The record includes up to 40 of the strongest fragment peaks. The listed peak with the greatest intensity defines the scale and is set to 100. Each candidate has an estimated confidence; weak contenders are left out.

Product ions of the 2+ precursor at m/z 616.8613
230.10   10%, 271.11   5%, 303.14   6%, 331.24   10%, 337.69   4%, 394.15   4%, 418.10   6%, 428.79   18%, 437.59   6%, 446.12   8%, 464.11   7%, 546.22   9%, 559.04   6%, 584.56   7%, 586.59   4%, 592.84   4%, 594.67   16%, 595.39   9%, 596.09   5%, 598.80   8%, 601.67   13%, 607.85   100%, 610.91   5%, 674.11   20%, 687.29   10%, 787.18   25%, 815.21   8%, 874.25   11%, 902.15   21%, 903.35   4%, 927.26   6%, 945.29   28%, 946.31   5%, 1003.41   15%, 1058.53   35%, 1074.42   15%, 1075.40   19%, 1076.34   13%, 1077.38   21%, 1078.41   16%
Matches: {"[+229.1629]-TSQQISALR": "99%"}
Elemental formula: C49[13C]4H94N15[15N]O17; Precursor error: -0.6 ppm; Backbone bonds with an ion: 8 of 8; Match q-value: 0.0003; Source protein: Kinesin-like protein KIF21B (Kif21b, Q9QXL1); Protein positions: 382-390; Organism: Mus musculus
Peak identities: 303.14 = a1; 331.24 = b1; 418.10 = b2; 446.12 = y4; 546.22 = b3; 559.04 = y5; 607.85 = p-H2O^2; 674.11 = b4; 687.29 = y6; 787.18 = b5; 815.21 = y7; 874.25 = b6; 902.15 = y8; 903.35 = y8 13C; 927.26 = b7-H2O; 945.29 = b7; 946.31 = b7 13C; 1058.53 = b8

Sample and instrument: The sample is from Mus musculus. The peptides result from digestion with trypsin. Fragmented by CID. Fragment masses are of low resolution, good to about 0.5 m/z.